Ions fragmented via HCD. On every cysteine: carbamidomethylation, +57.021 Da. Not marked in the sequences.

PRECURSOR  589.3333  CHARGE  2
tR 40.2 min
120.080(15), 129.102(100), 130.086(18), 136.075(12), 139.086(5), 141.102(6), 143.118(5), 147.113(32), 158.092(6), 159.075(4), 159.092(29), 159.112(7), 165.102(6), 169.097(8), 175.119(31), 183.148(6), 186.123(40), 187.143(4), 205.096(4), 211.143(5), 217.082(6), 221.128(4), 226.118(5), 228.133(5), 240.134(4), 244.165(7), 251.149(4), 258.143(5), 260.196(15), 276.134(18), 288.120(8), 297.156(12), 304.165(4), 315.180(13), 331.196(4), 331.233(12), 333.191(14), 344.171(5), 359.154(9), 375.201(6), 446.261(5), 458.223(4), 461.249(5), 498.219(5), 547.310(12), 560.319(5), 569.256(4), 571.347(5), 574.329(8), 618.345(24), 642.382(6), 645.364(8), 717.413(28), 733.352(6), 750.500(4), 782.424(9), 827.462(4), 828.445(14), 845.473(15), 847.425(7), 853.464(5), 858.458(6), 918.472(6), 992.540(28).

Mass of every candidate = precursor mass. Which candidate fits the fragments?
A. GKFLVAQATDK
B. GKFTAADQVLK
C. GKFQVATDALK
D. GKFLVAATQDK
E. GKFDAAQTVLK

C fits best.

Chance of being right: 99%
Interpreted peaks: imm. F = 120.080 | y1-H2O = 129.102 | y1-NH3 = 130.086 | y1 = 147.113 | b2-NH3 = 169.097 | b2 = 186.123 | int. TD = 217.082 | int. QV = 228.133 | y2 = 260.196 | int. FQ = 276.134 | int. ATD = 288.120 | b3-H2O = 315.180 | y3 = 331.233 | b3 = 333.191 | int. ATDA = 359.154 | int. FQV = 375.201 | y4 = 446.261 | b4 = 461.249 | y5 = 547.310 | b5 = 560.319 | y6 = 618.345 | y7 = 717.413 | y8-H2O = 827.462 | y8-NH3 = 828.445 | y8 = 845.473 | b8 = 847.425 | b9 = 918.472 | y9 = 992.540